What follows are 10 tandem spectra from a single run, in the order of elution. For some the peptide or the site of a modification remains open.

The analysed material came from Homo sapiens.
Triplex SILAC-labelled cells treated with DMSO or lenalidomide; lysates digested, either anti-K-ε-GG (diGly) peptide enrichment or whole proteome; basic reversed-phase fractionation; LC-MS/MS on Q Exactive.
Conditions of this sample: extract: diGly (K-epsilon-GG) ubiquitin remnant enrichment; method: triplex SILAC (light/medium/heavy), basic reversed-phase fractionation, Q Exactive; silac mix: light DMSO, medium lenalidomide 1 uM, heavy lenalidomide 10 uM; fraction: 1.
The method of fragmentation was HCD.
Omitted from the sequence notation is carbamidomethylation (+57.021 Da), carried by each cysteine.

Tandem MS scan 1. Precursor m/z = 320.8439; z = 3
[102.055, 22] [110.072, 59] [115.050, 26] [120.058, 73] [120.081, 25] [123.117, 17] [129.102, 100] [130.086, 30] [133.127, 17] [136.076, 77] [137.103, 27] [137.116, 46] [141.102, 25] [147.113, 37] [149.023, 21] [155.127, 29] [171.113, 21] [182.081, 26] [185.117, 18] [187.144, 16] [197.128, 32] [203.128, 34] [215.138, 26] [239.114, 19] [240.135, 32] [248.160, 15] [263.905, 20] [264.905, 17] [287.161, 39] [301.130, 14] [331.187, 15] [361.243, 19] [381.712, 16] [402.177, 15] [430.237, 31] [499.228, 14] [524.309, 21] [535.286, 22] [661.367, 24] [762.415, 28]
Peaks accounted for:
y1 +K: 147.113
y2 +T: 248.160
y3 +L: 361.243
y4 +Y: 524.309
y5 +H: 661.367
y5^2: 331.187
y6 +T: 762.415
y6^2: 381.712
y7^2 +P: 430.237
y7^3: 287.161
y1-H2O: 129.102
y1-NH3: 130.086
a2: 171.113
int THY: 402.177
int PTHY: 499.228
imm(H): 110.072
imm(Y): 136.076
Hits: {"TPTHYLTK": "secure, 99%"}
Elemental formula: C44H69N11O13 | Monoisotopic mass: 959.5076 Da | Share of listed intensity explained: 48% | Protein's organism: Homo sapiens | Residues whose order the peaks leave open: none

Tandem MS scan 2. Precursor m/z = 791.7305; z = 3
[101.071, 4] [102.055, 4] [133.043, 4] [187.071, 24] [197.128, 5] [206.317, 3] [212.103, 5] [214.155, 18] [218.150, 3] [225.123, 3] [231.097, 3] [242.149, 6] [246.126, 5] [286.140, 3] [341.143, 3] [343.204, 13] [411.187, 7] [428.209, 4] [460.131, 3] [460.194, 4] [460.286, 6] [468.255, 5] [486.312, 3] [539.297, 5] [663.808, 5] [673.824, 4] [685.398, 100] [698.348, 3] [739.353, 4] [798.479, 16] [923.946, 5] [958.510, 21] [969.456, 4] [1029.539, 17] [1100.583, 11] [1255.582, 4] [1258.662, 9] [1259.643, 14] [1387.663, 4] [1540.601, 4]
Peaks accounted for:
y4: 460.286
y6 +PQ: 685.398
y6^2: 343.204
y7 +I: 798.479
y8 +C: 958.510
y9 +A: 1029.539
y10 +A: 1100.583
y12 +GT: 1258.662
y17^2: 923.946
b2 +QL: 242.149
b4 +GE: 428.209
b2-NH3: 225.123
b4-NH3: 411.187
b7-H2O: 739.353
b9-NH3: 969.456
b12-H2O: 1255.582
a1: 101.071
a2: 214.155
int GE: 187.071
int TE: 231.097
int GEV: 286.140
imm(E): 102.055
imm(C(cam)): 133.043
Hits: {"QLGEVTEQTEGTAACIPQKAKN": "probable, 90%"}
Elemental formula: C98H165N29O37S | Monoisotopic mass: 2372.1642 Da | Share of listed intensity explained: 79% | Protein's organism: Homo sapiens | Residues whose order the peaks leave open: Q1-L2, G3-E4, T6-E10, G11-T12, P17-Q18, K19-N22

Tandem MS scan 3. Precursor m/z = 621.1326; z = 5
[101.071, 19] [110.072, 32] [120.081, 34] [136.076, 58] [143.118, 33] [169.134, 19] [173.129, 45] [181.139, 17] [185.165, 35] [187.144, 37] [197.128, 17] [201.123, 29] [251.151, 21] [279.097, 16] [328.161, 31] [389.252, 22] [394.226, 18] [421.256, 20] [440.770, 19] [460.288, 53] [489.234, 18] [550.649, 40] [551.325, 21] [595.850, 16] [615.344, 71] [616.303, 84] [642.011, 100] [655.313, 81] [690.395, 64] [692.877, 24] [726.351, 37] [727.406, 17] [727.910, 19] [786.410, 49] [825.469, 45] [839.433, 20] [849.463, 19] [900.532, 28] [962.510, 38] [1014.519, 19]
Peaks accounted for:
y3 +TRI: 389.252
y15^2: 849.463
y17^2 +PE: 962.510
y17^3: 642.011
b4: 421.256
b7 +PTA: 690.395
b8^2 +P: 394.226
b9 +L: 900.532
a2: 143.118
int PLYD: 489.234
imm(Q): 101.071
imm(H): 110.072
imm(Y): 136.076
Hits: {"AVLHPTAPLYDPEAKQLRPACAQ[Deamidated]ALTRI": "uncertain, 45%", "AVLHPTAPLYDPEAKQ[Deamidated]LRPACAQALTRI": "uncertain, 40%"}
The fragments leave the site open.
Protein's organism: Homo sapiens

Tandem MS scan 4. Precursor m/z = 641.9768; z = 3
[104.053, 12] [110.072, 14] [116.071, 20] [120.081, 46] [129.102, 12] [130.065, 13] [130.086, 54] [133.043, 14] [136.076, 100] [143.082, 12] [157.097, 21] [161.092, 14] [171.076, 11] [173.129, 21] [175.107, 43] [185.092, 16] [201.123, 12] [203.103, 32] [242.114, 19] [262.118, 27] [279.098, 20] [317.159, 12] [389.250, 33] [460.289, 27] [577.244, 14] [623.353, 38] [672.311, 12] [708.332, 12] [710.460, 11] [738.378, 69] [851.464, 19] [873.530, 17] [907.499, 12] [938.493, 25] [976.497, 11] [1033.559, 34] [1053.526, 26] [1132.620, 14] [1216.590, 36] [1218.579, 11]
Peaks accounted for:
y3 +KKN: 389.250
y4 +A: 460.289
y5 +Y: 623.353
y6 +D: 738.378
y7 +L: 851.464
y8 +S: 938.493
y9 +D: 1053.526
y10 +Y: 1216.590
b2 +TT: 203.103
b7: 708.332
b2-H2O: 185.092
b3-H2O: 242.114
b6-H2O: 577.244
a2: 175.107
int SL-CO: 173.129
int SL: 201.123
int GFG: 262.118
int YD: 279.098
imm(M): 104.053
imm(F): 120.081
imm(Y): 136.076
Hits: {"TTGFGMIYDSLDYAKKN": "secure, 99%"}
Elemental formula: C86H130N20O28S | Monoisotopic mass: 1922.9084 Da | Share of listed intensity explained: 67% | Protein's organism: Homo sapiens | Residues whose order the peaks leave open: G3-I7, K15-N17

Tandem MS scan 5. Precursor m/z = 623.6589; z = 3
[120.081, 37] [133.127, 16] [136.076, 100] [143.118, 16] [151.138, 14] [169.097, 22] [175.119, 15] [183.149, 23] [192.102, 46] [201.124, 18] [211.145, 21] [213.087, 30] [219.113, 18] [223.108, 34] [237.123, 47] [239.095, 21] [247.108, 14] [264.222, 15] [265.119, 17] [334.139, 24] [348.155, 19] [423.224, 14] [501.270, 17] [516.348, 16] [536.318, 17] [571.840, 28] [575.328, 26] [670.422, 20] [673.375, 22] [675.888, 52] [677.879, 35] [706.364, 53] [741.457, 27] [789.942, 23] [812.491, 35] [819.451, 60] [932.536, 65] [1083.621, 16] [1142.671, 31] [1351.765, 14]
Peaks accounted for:
y5: 575.328
y6 +M: 706.364
y7 +L: 819.451
y8 +L: 932.536
y10 +PI: 1142.671
y10^2: 571.840
y12^2 +PD: 677.879
b2 +YT: 265.119
b2-H2O: 247.108
b3-H2O: 334.139
a2: 237.123
int PI-CO: 183.149
int PI: 211.145
int PD: 213.087
int SYP: 348.155
int PDPI: 423.224
imm(Y): 136.076
Hits: {"YTSYPDPILLMKSARN": "probable, 90%"}
Elemental formula: C84H133N21O25S | Monoisotopic mass: 1867.9502 Da | Share of listed intensity explained: 53% | Protein's organism: Homo sapiens | Residues whose order the peaks leave open: Y1-T2, S3-Y4, P5-D6, P7-I8, K12-N16

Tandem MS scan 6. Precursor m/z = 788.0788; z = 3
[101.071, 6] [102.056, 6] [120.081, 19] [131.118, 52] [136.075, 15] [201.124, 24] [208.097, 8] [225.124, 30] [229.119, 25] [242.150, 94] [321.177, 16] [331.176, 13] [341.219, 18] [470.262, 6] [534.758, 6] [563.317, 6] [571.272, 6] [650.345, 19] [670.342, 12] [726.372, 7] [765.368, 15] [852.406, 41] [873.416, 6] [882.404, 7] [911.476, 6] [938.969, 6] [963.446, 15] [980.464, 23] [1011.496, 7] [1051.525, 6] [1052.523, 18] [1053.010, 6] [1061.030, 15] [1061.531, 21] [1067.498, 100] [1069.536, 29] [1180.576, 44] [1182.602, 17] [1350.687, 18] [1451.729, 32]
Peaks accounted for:
y9: 980.464
y10 +S: 1067.498
y11 +L: 1180.576
y13 +GL: 1350.687
y14 +T: 1451.729
y14^2: 726.372
y19^2: 1011.496
y20^2 +V: 1061.030
b2 +LQ: 242.150
b3 +V: 341.219
b4 +E: 470.262
b8: 911.476
b10 +TG: 1069.536
b11 +L: 1182.602
y9-NH3: 963.446
b2-NH3: 225.124
b10-H2O: 1051.525
b10-NH3: 1052.523
y20^2 isotope: 1061.531
Hits: {"LQVELDNVTGLLSQ[Deamidated]SDSKSSKL": "probable, 90%"}
Elemental formula: C100H172N26O39 | Monoisotopic mass: 2361.2275 Da | Share of listed intensity explained: 62% | Protein's organism: Homo sapiens | Residues whose order the peaks leave open: L1-Q2, L5-V8, Q14-L22

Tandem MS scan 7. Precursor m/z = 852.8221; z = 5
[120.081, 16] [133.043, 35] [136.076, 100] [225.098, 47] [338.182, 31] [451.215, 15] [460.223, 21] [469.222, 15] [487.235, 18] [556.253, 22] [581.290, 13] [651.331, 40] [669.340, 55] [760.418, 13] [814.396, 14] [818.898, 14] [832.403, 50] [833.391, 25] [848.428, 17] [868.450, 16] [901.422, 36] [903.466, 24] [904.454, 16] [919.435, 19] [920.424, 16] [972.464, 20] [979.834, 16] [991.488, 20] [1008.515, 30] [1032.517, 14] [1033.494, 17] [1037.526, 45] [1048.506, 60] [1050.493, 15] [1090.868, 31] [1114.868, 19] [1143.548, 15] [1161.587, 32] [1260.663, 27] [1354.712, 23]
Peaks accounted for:
y6: 760.418
y10: 1161.587
y10^2: 581.290
y24^2: 1354.712
y24^3: 903.466
y27^3 +SEV: 1008.515
y28^3 +S: 1037.526
y29^3 +C: 1090.868
y31^3 +SA: 1143.548
b2 +SH: 225.098
b3 +L: 338.182
b4 +M: 469.222
b5 +S: 556.253
b6 +L: 669.340
b7 +Y: 832.403
b8 +S: 919.435
b8^2: 460.223
b4-H2O: 451.215
b6-H2O: 651.331
b7-H2O: 814.396
b8-H2O: 901.422
b9-H2O: 972.464
imm(F): 120.081
imm(C(cam)): 133.043
imm(Y): 136.076
Hits: {"SHLMSLYSACSSEVPHGPVDQ[Deamidated]KFQSIVIGCALEDQKKI": "uncertain, 40%", "SHLMSLYSACSSEVPHGPVDQKFQ[Deamidated]SIVIGCALEDQKKI": "uncertain, 40%", "SHLMSLYSACSSEVPHGPVDQKFQSIVIGCALEDQKKI as its M+1 isotope": "outside chance, 5%"}
Protein's organism: Homo sapiens

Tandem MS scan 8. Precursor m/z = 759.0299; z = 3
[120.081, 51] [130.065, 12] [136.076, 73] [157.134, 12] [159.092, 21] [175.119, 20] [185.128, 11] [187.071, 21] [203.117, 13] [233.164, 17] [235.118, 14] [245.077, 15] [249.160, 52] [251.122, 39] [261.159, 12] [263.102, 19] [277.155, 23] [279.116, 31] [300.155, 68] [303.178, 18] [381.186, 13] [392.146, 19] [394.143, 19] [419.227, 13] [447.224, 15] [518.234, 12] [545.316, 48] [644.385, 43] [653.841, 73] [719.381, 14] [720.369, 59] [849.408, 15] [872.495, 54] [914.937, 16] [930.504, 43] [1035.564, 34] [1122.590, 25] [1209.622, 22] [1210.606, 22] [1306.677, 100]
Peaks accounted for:
y7: 872.495
y8 +Y: 1035.564
y9 +S: 1122.590
y10 +S: 1209.622
y11 +P: 1306.677
y11^2: 653.841
y14^2 +FDE: 849.408
y15^2 +M: 914.937
b2 +AD: 187.071
b3 +I: 300.155
b4 +F: 447.224
a4: 419.227
imm(F): 120.081
imm(Y): 136.076
Hits: {"ADIFMFDEPSSYLDVKQ[Deamidated]RL": "probable, 90%"}
Elemental formula: C103H155N23O33S | Monoisotopic mass: 2274.0878 Da | Share of listed intensity explained: 48% | Protein's organism: Homo sapiens | Residues whose order the peaks leave open: A1-D2, F6-E8, L13-L19

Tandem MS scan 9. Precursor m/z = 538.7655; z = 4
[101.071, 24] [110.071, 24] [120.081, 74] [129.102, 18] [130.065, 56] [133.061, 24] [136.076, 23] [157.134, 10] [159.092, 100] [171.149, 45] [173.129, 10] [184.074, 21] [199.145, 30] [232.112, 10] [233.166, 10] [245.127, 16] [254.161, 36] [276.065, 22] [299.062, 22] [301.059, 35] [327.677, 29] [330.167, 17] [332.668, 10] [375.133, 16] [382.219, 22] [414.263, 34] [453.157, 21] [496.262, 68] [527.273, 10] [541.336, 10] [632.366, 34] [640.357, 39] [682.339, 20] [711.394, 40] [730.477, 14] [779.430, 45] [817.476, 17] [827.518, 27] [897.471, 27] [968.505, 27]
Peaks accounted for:
y4: 527.273
y5 +L: 640.357
y6 +A: 711.394
y7 +W: 897.471
y8 +A: 968.505
b2 +RP: 254.161
b3 +Q: 382.219
b4 +N: 496.262
b5 +W: 682.339
y1-H2O: 129.102
b5-H2O^2: 332.668
int DCV: 375.133
imm(Q): 101.071
imm(H): 110.071
imm(W): 159.092
Hits: {"RPQNWQDCVAWALGHWK": "secure, 99%"}
Elemental formula: C98H138N30O24S | Monoisotopic mass: 2151.0221 Da | Share of listed intensity explained: 42% | Protein's organism: Homo sapiens | Residues whose order the peaks leave open: R1-P2, Q6-V9, G14-K17

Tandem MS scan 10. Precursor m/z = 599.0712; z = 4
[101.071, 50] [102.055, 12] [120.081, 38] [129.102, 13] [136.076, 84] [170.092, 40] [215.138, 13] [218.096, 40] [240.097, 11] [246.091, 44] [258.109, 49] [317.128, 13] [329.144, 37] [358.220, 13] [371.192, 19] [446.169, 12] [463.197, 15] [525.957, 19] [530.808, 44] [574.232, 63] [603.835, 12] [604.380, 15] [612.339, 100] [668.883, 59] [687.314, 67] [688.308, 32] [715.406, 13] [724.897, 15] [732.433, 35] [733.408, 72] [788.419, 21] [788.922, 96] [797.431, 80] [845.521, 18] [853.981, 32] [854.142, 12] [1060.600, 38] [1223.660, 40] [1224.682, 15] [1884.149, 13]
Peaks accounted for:
y11^2: 668.883
y12^2 +E: 733.408
y13^2 +Q: 797.431
y14^2 +I: 853.981
b2 +NM: 246.091
b3 +A: 317.128
b4 +E: 446.169
b5 +Q: 574.232
b6 +I: 687.314
y10-NH3^2: 603.835
y12-NH3^2: 724.897
y13-NH3^2: 788.922
a2: 218.096
int EQ-H2O: 240.097
int EQ: 258.109
int AEQ: 329.144
int EQI: 371.192
imm(Q): 101.071
imm(E): 102.055
imm(Y): 136.076
Hits: {"NMAEQIIQEIYSQ[Deamidated]IQSKKKI": "uncertain, 45%", "NMAEQIIQEIYSQIQ[Deamidated]SKKKI": "uncertain, 40%"}
The fragments leave the site open.
Protein's organism: Homo sapiens